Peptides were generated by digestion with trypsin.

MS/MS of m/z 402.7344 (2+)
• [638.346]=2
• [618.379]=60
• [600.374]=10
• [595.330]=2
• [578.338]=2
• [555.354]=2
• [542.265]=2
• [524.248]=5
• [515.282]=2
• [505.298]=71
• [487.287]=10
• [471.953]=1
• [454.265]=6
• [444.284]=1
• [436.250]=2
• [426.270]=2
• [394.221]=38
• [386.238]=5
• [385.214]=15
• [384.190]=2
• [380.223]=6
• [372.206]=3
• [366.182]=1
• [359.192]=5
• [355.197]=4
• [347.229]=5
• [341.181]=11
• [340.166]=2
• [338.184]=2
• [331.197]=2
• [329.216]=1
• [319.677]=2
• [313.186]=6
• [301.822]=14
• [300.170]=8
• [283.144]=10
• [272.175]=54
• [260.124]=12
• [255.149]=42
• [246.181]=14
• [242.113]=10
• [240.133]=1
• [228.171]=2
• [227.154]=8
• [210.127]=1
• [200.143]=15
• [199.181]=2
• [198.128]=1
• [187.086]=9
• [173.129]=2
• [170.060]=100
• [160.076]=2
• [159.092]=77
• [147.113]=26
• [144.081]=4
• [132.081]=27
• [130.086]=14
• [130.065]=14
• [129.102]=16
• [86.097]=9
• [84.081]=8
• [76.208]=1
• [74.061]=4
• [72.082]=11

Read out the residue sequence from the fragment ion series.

The 2+ precursor ion, m/z 402.7344, has neutral mass 803.454 Da.

y fragments, read from the C-terminus, starting with one water and one proton (19.018):
y1 147.113: +128.095 = K
y2 246.181: +99.068 = V
y3 347.229: +101.048 = T
y5 505.298: +158.069 = a gap that fits A + S, or G + T (order open)
y6 618.379: +113.081 = L/I
Spacing between the final y ion and MH+: 186.08 = W

These singly charged ions give only part of the sequence: WL[158.069 Da]TVK. Any L could be I.

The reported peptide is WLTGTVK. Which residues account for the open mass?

158.069: TG, 158.069 by calculation
Whole peptide: calculated 803.454 Da, measured 803.454.

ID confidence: 99%
What each peak is: 72.08 -> Imm-V; 74.06 -> Imm-T; 84.08 -> Imm-K-NH3; 86.10 -> Imm-L/I; 129.10 -> y1-H2O; 130.09 -> y1-NH3; 147.11 -> y1; 159.09 -> Imm-W; 228.17 -> y2-H2O; 242.11 -> int TGT-H2O; 246.18 -> y2; 260.12 -> int TGT; 272.18 -> a2; 300.17 -> b2; 329.22 -> y3-H2O; 347.23 -> y3; 359.19 -> int TGTV; 386.24 -> y4-H2O; 394.22 -> precursor-NH3 2+; 487.29 -> y5-H2O; 505.30 -> y5; 600.37 -> y6-H2O; 618.38 -> y6